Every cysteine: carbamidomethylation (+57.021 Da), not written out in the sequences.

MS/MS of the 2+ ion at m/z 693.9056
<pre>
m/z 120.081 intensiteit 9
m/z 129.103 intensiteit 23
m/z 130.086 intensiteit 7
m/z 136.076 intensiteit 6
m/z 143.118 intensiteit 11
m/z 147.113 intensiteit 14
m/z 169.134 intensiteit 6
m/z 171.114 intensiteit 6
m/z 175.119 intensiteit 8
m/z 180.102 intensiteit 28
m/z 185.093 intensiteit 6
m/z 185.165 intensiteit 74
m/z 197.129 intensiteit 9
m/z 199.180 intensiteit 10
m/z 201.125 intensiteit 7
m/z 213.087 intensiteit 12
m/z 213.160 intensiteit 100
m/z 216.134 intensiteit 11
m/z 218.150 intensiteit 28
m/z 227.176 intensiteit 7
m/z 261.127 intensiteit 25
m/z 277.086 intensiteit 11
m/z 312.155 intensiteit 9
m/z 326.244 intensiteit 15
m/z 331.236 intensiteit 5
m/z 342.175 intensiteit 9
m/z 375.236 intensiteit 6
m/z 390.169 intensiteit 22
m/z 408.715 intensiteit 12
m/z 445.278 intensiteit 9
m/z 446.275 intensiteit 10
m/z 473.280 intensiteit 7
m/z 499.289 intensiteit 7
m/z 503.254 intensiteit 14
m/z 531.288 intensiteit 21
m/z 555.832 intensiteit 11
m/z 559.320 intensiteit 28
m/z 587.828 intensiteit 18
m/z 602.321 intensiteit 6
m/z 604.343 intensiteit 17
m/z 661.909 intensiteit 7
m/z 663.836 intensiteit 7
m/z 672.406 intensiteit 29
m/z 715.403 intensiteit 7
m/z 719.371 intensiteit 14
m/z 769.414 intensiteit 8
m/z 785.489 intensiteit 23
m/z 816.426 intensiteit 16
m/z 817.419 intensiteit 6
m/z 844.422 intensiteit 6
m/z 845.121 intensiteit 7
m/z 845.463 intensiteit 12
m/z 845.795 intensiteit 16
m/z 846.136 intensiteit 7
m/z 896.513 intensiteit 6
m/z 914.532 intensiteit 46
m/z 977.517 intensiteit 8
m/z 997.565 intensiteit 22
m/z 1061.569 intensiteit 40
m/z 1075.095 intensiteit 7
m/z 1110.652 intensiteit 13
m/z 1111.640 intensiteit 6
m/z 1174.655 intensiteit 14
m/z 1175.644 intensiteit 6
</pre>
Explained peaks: y1 +K = 147.113 | y2 +A = 218.150 | y3 +I = 331.236 | y4 +N = 445.278 | y5 +N = 559.320 | y6 +I = 672.406 | y7 +L = 785.489 | y8 +E = 914.532 | y9 +M(ox) = 1061.569 | y9++ = 531.288 | y10 +I = 1174.655 | y10++ = 587.828 | b2 +VL = 213.160 | b3 +I = 326.244 | b4 +M(ox) = 473.280 | b5 +E = 602.321 | b6 +L = 715.403 | y1-H2O = 129.103 | y1-NH3 = 130.086 | y2-NH3 = 201.125 | y8-H2O = 896.513 | y9-CH4SO = 997.565 | y9-CH4SO++ = 499.289 | y10-CH4SO = 1110.652 | y10-CH4SO++ = 555.832 | a2 = 185.165 | precursor-CH4SO++ = 661.909 | internal-LI-CO = 199.180 | internal-LI = 227.176 | internal-IM(ox) = 261.127 | internal-M(ox)E = 277.086 | internal-INN = 342.175 | internal-IM(ox)E = 390.169 | internal-LIM(ox)E = 503.254
Likeliest peptide: VLIM(ox)ELINNIAK
Posterior probability: 99%
Also possible: none
Theoretical neutral mass: 1385.7952 Da
Bond coverage: 10 of 11
Observed mass: 1385.797 Da
Termini: one end was not made by the enzyme

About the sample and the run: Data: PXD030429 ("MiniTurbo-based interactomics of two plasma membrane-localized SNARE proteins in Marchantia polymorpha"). Sample species: Marchantia polymorpha. Protease: trypsin. Fragmentation: HCD; instrument: Q Exactive.